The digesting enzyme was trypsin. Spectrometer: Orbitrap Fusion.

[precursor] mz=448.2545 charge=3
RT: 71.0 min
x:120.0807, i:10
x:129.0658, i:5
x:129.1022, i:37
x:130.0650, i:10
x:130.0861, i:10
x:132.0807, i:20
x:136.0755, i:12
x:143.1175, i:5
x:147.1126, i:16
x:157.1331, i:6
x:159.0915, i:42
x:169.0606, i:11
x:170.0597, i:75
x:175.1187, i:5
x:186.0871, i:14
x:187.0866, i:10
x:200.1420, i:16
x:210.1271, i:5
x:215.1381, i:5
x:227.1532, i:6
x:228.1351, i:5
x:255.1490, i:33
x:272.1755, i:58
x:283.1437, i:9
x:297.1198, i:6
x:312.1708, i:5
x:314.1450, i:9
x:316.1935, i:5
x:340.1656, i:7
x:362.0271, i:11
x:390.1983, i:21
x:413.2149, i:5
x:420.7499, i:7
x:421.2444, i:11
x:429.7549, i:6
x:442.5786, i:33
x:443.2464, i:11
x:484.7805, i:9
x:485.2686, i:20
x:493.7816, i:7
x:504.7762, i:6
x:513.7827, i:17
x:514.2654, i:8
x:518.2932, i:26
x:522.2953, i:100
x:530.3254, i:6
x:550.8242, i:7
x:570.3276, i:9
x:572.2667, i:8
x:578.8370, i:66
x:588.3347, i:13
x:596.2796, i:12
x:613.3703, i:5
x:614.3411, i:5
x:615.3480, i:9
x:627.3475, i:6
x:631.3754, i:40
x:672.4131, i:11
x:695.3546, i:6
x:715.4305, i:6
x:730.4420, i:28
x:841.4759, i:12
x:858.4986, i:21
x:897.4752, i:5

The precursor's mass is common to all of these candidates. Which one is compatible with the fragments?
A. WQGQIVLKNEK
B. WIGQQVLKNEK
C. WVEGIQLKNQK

Answer: B (WIGQQVLKNEK).

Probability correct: 99%
Labelled peaks: {"y9 2+": 522.2953, "y10 2+": 578.8370, "a2": 272.1755, "imm W": 159.0915, "y5": 631.3754, "y1-H2O": 129.1022, "precursor-NH3 3+": 442.5786, "y6": 730.4420, "y4": 518.2932, "y7": 858.4986, "y3": 390.1983, "y8-NH3 2+": 485.2686, "y9-NH3 2+": 513.7827, "y1": 147.1126, "internal-GQ": 186.0871, "y7-NH3": 841.4759, "b5-NH3": 596.2796, "y7-NH3 2+": 421.2444, "y1-NH3": 130.0861, "y3-NH3 2+": 187.0866, "y10-NH3 2+": 570.3276, "y8-H2O 2+": 484.7805, "internal-GQQ": 314.1450, "y8 2+": 493.7816, "y7-H2O 2+": 420.7499, "b6-NH3": 695.3546, "y7 2+": 429.7549, "internal-QV": 228.1351, "internal-GQQV": 413.2149, "y5 2+": 316.1935, "y5-H2O": 613.3703}